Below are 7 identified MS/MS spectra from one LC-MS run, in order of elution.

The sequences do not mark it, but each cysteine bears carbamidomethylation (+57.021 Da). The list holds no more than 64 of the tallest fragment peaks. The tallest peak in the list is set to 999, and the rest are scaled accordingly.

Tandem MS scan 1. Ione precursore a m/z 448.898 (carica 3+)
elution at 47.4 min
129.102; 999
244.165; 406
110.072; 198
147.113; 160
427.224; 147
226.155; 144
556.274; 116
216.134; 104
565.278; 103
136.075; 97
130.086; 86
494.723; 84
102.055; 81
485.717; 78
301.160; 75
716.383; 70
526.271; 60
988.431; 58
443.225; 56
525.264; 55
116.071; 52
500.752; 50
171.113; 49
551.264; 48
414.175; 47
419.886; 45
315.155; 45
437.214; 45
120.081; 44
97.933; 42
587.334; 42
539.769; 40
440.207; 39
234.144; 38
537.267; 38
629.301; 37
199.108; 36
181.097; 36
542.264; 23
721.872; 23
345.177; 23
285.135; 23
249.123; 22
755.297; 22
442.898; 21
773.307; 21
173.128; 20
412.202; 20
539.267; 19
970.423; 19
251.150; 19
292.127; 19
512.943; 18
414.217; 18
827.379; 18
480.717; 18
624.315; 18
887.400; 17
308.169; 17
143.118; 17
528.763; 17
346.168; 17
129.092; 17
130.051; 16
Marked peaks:
y(1) +K	147.11
y(2) +P	244.17
y(5) +ETL	587.33
y(6) +E	716.38
y(7) 2+ +H	427.22
y(8) 2+ +F	500.75
y(9) 2+ +E	565.28
y(10) 3+ +K	419.89
b(2) +SK	216.13
b(3) +E	345.18
b(5) +FH	629.30
b(5) 2+	315.16
b(7) +EE	887.40
b(8) +T	988.43
b(8) 2+	494.72
b(9) 2+ +L	551.26
y(1)-H2O	129.10
y(1)-NH3	130.09
y(2)-H2O	226.16
y(9)-H2O 2+	556.27
b(2)-NH3	199.11
b(8)-H2O	970.42
b(8)-H2O 2+	485.72
b(9)-H2O 2+	542.26
prec-H2O 3+	442.90
prec-NH3 3+	443.23
internal FH	285.14
internal EFH	414.18
imm E	102.06
imm H	110.07
imm F	120.08
Proposed peptide: SKEFHEETLPK (very strong)
Molecular formula: C60H93N15O20
Calculated monoisotopic mass: 1343.6721 Da
Species: Nematostella vectensis

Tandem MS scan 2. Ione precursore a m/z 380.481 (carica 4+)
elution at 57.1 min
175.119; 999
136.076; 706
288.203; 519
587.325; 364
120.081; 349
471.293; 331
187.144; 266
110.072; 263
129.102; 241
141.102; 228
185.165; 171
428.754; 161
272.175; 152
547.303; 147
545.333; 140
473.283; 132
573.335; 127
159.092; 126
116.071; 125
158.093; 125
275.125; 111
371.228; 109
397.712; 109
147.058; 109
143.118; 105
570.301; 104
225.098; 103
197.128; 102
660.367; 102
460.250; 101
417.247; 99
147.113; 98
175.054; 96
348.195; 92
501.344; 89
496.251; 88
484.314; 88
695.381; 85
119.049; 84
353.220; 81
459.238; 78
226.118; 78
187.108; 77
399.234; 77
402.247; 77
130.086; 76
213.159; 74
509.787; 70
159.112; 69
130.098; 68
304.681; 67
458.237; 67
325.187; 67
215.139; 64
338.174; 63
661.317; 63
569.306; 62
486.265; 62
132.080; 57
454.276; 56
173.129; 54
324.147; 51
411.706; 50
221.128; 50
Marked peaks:
y(1) +K	147.11
y(4) +PQV	471.29
y(5) 2+ +H	304.68
y(6) +S	695.38
y(6) 2+	348.20
y(8) 2+ +LV	454.28
b(3) +KLE	371.23
b(4) +L	484.31
b(10) 2+	573.34
y(1)-H2O	129.10
y(1)-NH3	130.09
y(9)-NH3 2+	509.79
b(3)-H2O	353.22
imm H	110.07
Proposed peptide: KLELQLVSHPQVK (very strong)
Molecular formula: C69H119N19O19
Calculated monoisotopic mass: 1517.8930 Da
Species: Nematostella vectensis

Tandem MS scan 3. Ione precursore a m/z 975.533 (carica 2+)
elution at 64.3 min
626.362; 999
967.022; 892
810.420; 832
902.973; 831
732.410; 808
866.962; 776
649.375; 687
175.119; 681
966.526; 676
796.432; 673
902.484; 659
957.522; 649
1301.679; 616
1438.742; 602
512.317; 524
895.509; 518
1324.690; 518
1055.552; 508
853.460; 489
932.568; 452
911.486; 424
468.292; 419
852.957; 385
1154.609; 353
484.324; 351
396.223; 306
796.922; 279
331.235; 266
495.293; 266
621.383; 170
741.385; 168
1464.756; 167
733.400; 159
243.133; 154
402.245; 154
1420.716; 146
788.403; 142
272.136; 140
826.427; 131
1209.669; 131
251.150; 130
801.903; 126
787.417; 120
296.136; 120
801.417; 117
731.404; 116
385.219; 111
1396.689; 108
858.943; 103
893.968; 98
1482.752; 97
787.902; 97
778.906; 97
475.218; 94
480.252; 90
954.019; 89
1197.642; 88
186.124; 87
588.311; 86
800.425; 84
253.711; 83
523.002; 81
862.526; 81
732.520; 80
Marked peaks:
y(3) +LAK	331.24
y(4) +H	468.29
y(6) +GT	626.36
y(7) +D	741.39
y(10) +SNI	1055.55
y(11) +V	1154.61
y(12) +F	1301.68
y(13) +H	1438.74
y(15) 2+ +NV	826.43
y(17) 2+ +GL	911.49
b(2) +KG	186.12
b(5) +LNV	512.32
b(6) +H	649.38
b(7) +F	796.43
b(8) +V	895.51
b(11) +SNI	1209.67
b(12) +D	1324.69
b(14) +GT	1482.75
b(15) 2+ +H	810.42
b(16) 2+ +L	866.96
b(17) 2+ +A	902.48
y(13)-H2O	1420.72
y(17)-NH3 2+	902.97
b(4)-NH3	396.22
b(5)-NH3	495.29
b(14)-H2O	1464.76
b(15)-H2O 2+	801.42
b(15)-NH3 2+	801.90
b(17)-NH3 2+	893.97
a(5)	484.32
a(6)	621.38
prec-H2O 2+	966.53
prec-NH3 2+	967.02
internal HL	251.15
internal GTH	296.14
Proposed peptide: KGLNVHFVSNIDGTHLAK (very strong)
Molecular formula: C87H140N26O25
Calculated monoisotopic mass: 1949.0483 Da
Species: Nematostella vectensis

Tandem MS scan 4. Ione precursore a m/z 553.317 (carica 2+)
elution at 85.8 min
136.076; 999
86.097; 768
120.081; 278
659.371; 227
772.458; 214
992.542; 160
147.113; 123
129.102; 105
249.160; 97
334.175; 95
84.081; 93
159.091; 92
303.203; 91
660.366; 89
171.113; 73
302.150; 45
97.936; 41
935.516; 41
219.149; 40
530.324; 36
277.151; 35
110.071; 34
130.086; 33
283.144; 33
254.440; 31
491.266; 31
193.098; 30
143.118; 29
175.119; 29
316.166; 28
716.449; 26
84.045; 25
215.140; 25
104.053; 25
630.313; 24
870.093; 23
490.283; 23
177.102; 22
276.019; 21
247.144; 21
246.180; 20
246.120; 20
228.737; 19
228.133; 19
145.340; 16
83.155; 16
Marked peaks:
y(1) +K	147.11
y(2) +V	246.18
y(3) +G	303.20
y(5) +NL	530.32
y(6) +E	659.37
y(7) +L	772.46
y(8) +Y	935.52
y(9) +G	992.54
b(2) +LG	171.11
b(3) +Y	334.18
y(1)-H2O	129.10
y(1)-NH3	130.09
b(3)-H2O	316.17
a(2)	143.12
internal NL	228.13
imm E-H2O	84.05
imm K-NH3	84.08
imm L/I	86.10
imm Y	136.08
Proposed peptide: LGYLENLGVK (very strong)
Molecular formula: C51H84N12O15
Calculated monoisotopic mass: 1104.6179 Da
Species: Nematostella vectensis

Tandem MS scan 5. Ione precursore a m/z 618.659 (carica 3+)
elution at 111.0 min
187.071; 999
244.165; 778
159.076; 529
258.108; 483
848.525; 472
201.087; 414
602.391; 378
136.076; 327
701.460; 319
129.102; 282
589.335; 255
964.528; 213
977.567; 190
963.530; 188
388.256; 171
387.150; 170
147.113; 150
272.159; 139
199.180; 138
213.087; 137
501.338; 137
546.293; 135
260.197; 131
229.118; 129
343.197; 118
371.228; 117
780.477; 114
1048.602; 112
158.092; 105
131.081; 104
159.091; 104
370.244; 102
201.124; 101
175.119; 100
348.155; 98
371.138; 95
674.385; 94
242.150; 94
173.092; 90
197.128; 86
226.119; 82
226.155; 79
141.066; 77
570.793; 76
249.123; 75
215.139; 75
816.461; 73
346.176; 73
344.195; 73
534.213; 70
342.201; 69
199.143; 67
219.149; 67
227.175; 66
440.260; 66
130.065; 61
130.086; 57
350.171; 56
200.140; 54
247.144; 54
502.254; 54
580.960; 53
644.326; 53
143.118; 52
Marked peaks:
y(1) +K	147.11
y(2) +P	244.17
y(9) 2+	570.79
y(10) 2+ +F	644.33
y(14) 3+	580.96
y(1)-H2O	129.10
y(1)-NH3	130.09
y(2)-H2O	226.16
imm W	159.09
Proposed peptide: LPQEVFPTDLHWFPK (strong)
Molecular formula: C91H128N20O22
Calculated monoisotopic mass: 1852.9512 Da
Species: Nematostella vectensis

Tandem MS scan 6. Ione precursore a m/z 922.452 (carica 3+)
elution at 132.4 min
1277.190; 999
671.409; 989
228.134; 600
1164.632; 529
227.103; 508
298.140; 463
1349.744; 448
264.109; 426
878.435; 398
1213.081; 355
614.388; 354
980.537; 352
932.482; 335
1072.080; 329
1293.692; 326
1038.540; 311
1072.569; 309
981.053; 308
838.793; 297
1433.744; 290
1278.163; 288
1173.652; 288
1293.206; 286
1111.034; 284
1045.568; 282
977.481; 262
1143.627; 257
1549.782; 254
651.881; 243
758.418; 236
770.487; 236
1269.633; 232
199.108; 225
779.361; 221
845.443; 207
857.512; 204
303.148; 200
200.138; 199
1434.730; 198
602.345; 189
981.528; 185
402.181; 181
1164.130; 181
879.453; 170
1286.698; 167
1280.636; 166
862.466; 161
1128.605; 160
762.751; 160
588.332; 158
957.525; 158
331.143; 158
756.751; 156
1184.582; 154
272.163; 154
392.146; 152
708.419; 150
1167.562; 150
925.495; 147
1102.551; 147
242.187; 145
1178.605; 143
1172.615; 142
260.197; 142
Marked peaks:
y(10)	1172.62
y(12) +FN	1433.74
y(19) 2+	1111.03
y(20) 2+ +F	1184.58
y(21) 2+ +G	1213.08
y(22) 2+ +L	1269.63
b(2) +IN	228.13
a(2)	200.14
Proposed peptide: INLGFGDDLNCIFNDDNAEKLVLR (strong)
Molecular formula: C120H189N33O40S
Calculated monoisotopic mass: 2764.3490 Da
Species: Nematostella vectensis

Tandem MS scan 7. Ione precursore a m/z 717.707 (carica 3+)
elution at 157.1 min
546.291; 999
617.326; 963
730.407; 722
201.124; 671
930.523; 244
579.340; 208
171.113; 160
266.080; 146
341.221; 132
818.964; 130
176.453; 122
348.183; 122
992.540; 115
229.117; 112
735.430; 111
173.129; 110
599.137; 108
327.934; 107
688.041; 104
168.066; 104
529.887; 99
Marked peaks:
y(3) +SNK	348.18
y(5) +PT	546.29
y(6) +A	617.33
y(7) +I	730.41
y(9) +SL	930.52
b(2) +LD	229.12
a(2)	201.12
Proposed peptide: LDFSSPENLFASLIAPTSNK (strong)
Molecular formula: C97H151N23O32
Calculated monoisotopic mass: 2150.0895 Da
Species: Nematostella vectensis

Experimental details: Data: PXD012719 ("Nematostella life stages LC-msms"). The biological material was derived from Nematostella vectensis. Proteolysis was carried out with trypsin. Mass spectrometer Q Exactive, fragmentation HCD.